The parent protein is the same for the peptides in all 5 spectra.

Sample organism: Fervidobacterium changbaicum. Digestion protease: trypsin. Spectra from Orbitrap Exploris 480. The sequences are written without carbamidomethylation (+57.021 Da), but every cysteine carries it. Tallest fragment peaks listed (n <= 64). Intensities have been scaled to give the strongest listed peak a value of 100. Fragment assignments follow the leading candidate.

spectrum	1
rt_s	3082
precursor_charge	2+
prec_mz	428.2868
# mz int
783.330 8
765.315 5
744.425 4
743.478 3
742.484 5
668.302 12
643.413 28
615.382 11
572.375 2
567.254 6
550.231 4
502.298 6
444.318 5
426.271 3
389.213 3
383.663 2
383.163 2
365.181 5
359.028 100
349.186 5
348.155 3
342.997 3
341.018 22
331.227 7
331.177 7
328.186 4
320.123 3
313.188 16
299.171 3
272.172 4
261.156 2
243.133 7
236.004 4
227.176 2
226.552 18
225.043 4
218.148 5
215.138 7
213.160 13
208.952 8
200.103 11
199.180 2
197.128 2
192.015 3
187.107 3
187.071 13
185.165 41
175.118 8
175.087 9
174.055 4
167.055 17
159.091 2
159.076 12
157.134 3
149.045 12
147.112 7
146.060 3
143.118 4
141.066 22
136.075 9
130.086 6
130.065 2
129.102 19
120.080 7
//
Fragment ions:
147.112 y1
218.148 y2
444.318 y4
572.375 y5
643.413 y6
742.484 y7
213.160 b2
129.102 y1-H2O
130.086 y1-NH3
185.165 a2
ID: LVAQLLAK (99%)

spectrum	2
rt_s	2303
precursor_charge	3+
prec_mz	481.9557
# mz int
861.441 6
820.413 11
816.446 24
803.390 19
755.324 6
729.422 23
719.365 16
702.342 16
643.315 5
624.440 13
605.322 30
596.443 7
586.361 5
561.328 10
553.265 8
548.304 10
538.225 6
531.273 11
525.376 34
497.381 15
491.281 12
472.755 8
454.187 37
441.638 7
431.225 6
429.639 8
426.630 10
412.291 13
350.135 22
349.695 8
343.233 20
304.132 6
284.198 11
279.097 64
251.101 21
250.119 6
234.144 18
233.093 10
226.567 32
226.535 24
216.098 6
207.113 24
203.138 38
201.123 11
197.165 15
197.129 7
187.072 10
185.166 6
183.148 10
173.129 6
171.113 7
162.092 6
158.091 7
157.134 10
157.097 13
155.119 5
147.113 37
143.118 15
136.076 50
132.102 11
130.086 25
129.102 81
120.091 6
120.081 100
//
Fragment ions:
147.113 y1
234.144 y2
491.281 y5
548.304 y6
605.322 y7
719.365 y8
820.413 y9
412.291 b4
525.376 b5
624.440 b6
129.102 y1-H2O
130.086 y1-NH3
531.273 y6-NH3
702.342 y8-NH3
803.390 y9-NH3
497.381 a5
284.198 internal IAV
ID: KIAVLVTNGGGSISK (99%)

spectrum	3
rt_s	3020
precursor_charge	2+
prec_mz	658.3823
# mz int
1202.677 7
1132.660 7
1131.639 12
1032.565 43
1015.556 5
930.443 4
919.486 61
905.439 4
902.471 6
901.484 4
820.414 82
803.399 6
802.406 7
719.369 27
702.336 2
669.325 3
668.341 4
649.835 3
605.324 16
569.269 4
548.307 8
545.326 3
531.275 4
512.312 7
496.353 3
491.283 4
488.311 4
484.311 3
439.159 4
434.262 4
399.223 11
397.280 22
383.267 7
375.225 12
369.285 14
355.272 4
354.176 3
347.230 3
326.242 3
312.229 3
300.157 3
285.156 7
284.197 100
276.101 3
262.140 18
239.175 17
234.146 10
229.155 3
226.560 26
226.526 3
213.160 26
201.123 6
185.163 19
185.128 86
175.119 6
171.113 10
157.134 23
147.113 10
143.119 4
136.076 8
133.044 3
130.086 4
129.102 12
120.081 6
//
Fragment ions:
147.113 y1
234.146 y2
347.230 y3
434.262 y4
491.283 y5
548.307 y6
605.324 y7
719.369 y8
820.414 y9
919.486 y10
1032.565 y11
1131.639 y12
1202.677 y13
185.128 b2
284.197 b3
397.280 b4
496.353 b5
129.102 y1-H2O
130.086 y1-NH3
531.275 y6-NH3
702.336 y8-NH3
802.406 y9-H2O
803.399 y9-NH3
901.484 y10-H2O
1015.556 y11-NH3
157.134 a2
369.285 a4
143.119 internal AV-CO
171.113 internal AV
185.163 internal VL-CO
201.123 internal VT
213.160 internal VL
312.229 internal VLV
383.267 internal AVLV
ID: IAVLVTNGGGSISK (99%)

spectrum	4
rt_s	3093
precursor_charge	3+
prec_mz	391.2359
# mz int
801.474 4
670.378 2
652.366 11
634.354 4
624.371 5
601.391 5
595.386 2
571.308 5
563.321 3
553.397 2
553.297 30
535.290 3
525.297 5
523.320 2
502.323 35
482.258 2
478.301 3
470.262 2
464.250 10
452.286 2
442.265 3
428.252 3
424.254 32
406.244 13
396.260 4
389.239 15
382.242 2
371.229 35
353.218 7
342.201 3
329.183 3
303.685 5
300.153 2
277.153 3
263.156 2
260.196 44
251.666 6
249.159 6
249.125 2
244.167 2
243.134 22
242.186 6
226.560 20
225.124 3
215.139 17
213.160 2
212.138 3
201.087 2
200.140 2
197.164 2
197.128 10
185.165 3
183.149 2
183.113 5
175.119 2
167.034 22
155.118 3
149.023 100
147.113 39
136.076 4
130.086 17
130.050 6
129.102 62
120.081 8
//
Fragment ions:
147.113 y1
260.196 y2
389.239 y3
502.323 y4
251.666 y4^2
601.391 y5
801.474 y7
243.134 b2
371.229 b3
442.265 b4
571.308 b5
670.378 b6
129.102 y1-H2O
130.086 y1-NH3
242.186 y2-H2O
225.124 b2-H2O
353.218 b3-H2O
424.254 b4-H2O
553.297 b5-H2O
277.153 b5-H2O^2
652.366 b6-H2O
215.139 a2
185.165 internal VL-CO
200.140 internal KA
201.087 internal AE
213.160 internal VL
300.153 internal AEV
329.183 internal KAE
342.201 internal EVL
428.252 internal KAEV
ID: ELKAEVLELK (99%)

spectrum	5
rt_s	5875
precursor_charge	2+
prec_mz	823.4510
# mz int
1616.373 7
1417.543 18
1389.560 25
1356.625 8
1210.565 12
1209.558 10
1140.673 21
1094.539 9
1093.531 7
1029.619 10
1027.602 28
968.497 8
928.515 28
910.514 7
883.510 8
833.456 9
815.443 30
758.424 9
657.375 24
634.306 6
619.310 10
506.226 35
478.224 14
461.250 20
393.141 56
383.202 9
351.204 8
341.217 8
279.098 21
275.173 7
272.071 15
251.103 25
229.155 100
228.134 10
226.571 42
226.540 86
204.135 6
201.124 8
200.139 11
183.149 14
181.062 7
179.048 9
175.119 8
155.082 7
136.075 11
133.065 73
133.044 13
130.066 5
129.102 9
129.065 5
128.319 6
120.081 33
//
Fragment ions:
204.135 y2
275.173 y3
461.250 y4
657.375 y6
758.424 y7
815.443 y8
928.515 y9
1027.602 y10
1140.673 y11
279.098 b2
393.141 b3
506.226 b4
619.310 b5
129.102 y1-H2O
910.514 y9-H2O
251.103 a2
341.217 internal NII
136.075 immonium Y
ID: DYNIIVIGTPVWAGK (99%)

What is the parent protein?
Flavodoxin (CBS1_09955, A0AAE5XCB7).

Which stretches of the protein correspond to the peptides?
LVAQLLAK (16-23), ELKAEVLELK (24-33), DYNIIVIGTPVWAGK (70-84), KIAVLVTNGGGSISK (106-120), IAVLVTNGGGSISK (107-120).

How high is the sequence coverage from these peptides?
They cover 29% of the protein, 48 of its 164 residues.